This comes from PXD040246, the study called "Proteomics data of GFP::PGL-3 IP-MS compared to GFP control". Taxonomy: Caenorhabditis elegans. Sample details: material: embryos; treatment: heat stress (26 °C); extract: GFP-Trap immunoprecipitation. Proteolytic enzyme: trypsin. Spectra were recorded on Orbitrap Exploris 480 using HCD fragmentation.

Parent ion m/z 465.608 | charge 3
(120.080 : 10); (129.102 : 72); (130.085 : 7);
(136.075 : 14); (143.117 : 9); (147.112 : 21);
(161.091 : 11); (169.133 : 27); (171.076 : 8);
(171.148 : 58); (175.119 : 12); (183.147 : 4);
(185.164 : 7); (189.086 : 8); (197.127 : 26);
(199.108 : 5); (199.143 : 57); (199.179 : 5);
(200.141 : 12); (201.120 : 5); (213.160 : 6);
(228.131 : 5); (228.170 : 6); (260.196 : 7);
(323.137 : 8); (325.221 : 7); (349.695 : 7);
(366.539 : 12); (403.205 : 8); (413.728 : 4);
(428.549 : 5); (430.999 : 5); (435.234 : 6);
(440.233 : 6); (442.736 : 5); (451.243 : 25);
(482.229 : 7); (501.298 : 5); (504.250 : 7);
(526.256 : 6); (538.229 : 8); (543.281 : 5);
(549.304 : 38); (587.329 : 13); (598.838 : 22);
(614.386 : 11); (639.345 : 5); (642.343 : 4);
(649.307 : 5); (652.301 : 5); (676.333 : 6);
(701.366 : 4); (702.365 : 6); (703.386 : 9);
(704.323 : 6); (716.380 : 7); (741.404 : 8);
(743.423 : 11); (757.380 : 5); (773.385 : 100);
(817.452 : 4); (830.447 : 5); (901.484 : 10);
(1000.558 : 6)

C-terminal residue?
R, that is, arginine.

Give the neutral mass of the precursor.
The m/z less the proton mass (1.00728), all multiplied by 3, is 1393.802 Da.

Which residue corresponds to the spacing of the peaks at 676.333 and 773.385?
A residue mass of 97.053, that of proline (P), matches the observed gap of 97.052.

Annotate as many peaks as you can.
175.12 is y1, 403.21 is y4, 504.25 is y5, 676.33 is y7, 773.39 is y8, 901.48 is y9, 451.24 is y9++, 1000.56 is y10, 549.30 is y11++, 366.54 is y11+++, 598.84 is y12++, 199.14 is b2, 442.74 is y9-NH3++, 171.15 is a2, 169.13 is internal-VP-CO, 197.13 is internal-VP, 199.11 is internal-PT, 228.17 is internal-VK, 325.22 is internal-PVK

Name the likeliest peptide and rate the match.
VVVPVKPTATGGNR
P(correct): 0.99
Not ruled out: none in contention